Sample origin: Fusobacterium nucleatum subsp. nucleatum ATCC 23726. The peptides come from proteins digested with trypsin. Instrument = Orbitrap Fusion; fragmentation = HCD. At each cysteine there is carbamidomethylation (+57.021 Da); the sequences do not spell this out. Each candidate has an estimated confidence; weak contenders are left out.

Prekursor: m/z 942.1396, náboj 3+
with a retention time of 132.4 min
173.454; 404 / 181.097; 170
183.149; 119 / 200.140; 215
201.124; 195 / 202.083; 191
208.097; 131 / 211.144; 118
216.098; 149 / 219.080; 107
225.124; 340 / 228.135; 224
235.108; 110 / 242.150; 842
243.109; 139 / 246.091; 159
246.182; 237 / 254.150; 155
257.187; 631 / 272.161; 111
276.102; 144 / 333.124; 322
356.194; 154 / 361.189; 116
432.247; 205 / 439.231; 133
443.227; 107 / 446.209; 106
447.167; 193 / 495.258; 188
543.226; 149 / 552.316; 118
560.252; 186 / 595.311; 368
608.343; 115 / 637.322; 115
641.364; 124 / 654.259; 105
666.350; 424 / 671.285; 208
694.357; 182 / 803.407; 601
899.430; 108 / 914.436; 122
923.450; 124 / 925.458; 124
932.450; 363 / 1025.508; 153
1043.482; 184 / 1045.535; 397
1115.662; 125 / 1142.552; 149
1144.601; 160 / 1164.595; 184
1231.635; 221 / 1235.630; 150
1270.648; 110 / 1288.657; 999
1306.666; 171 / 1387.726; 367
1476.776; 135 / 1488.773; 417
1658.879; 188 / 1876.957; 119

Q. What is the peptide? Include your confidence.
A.
1. LQNSMNIFSMGLTVGSVLEHAYGEVK | 99%

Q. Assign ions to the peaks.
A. 200.140 (internal NI-CO) | 201.124 (internal TV) | 202.083 (internal NS) | 219.080 (internal SM) | 225.124 (b(2)-NH3) | 228.135 (internal NI) | 235.108 (internal FS) | 242.150 (b(2)) | 243.109 (internal QN) | 246.091 (internal MN) | 246.182 (y(2)) | 254.150 (internal GLT-H2O) | 272.161 (internal GLT) | 276.102 (internal SMG) | 333.124 (internal NSM) | 356.194 (b(3)) | 432.247 (y(4)) | 443.227 (b(4)) | 446.209 (internal SMNI) | 447.167 (internal NSMN) | 595.311 (y(5)) | 666.350 (y(6)) | 671.285 (b(6)-NH3) | 803.407 (y(7)) | 914.436 (y(8)-H2O) | 932.450 (y(8)) | 1045.535 (y(9)) | 1144.601 (y(10)) | 1231.635 (y(11)) | 1270.648 (y(12)-H2O) | 1288.657 (y(12)) | 1387.726 (y(13)) | 1488.773 (y(14)) | 1658.879 (y(16)) | 1876.957 (y(18))

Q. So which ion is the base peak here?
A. The ion at m/z 1288.657 is y(12), corresponding to the last 12 residues (GSVLEHAYGEVK), charge 1+.